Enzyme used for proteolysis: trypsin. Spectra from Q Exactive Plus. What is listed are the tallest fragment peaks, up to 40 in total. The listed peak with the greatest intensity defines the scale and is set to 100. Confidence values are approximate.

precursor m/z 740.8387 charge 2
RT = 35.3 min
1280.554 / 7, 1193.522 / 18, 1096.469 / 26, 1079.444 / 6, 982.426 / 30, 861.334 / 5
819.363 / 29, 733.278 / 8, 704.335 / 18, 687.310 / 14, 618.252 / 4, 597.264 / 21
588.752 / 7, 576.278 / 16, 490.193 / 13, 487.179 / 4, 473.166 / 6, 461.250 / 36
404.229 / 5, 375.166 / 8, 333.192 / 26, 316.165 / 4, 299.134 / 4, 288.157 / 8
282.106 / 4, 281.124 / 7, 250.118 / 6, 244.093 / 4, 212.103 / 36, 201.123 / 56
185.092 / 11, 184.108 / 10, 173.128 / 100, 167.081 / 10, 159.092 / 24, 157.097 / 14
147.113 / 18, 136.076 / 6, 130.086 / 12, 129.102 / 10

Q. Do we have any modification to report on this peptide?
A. None to report.

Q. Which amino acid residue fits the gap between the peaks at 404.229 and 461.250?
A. A residue mass of 57.021, that of glycine (G), matches the observed gap of 57.021.

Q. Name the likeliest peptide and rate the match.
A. SLSPNYDQDGAWK 99%

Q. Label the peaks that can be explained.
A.
y1-H2O	129.10
y1-NH3	130.09
imm. Y	136.08
y1	147.11
internal SP-CO	157.10
imm. W	159.09
internal SP-H2O	167.08
a2	173.13
internal PN-CO	184.11
internal SP	185.09
b2	201.12
internal PN	212.10
internal DQ	244.09
internal SPN-H2O	281.12
b3	288.16
internal SPN	299.13
y2-NH3	316.17
y2	333.19
internal PNY	375.17
y3	404.23
y4	461.25
internal PNYD	490.19
y5	576.28
y10-NH3++	588.75
y10++	597.26
internal PNYDQ	618.25
y6-NH3	687.31
y6	704.34
internal PNYDQD	733.28
y7	819.36
y8	982.43
y9-NH3	1079.44
y9	1096.47
y10	1193.52
y11	1280.55

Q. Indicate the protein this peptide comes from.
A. Binder of sperm 1 (rsvp14, B7VBV2), residues 115 to 127 (other genes whose proteins hold it: 1).

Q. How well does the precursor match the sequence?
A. Theoretical m/z 740.8388; mass error -0.1 ppm.

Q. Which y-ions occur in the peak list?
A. y1, y2, y3, y4, y5, y6, y7, y8, y9, y10 and y11.

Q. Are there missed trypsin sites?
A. None were missed.